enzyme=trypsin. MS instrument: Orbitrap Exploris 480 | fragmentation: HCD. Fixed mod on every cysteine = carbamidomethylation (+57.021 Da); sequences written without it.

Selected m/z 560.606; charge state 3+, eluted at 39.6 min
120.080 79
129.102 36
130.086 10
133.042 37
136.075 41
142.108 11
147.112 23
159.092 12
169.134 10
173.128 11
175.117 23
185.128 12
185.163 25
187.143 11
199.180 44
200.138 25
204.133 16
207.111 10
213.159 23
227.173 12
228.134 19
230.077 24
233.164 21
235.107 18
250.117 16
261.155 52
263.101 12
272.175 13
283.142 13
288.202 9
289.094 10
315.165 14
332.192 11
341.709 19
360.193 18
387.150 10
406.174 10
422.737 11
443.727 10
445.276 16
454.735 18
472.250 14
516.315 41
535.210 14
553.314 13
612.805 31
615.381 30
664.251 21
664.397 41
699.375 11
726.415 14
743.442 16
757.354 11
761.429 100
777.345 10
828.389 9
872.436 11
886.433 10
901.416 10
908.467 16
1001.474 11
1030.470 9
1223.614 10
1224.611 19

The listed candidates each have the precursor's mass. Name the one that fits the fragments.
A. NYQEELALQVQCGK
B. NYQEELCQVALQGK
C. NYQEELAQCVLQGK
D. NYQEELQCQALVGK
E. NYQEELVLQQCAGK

B, NYQEELCQVALQGK.

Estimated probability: 0.99
Peak assignments:
  136.075 imm. Y
  516.315 y5
  133.042 imm. C(cam)
  129.102 y1-H2O
  615.381 y6
  147.112 y1
  664.251 b5
  445.276 y4
  250.117 a2
  204.133 y2
  743.442 y7
  315.165 y3-NH3
  535.210 b4
  726.415 y7-NH3
  332.192 y3
  130.086 y1-NH3
  886.433 y8-NH3
  406.174 b3
  387.150 internal QEE
  443.727 y8-NH3^2
  777.345 b6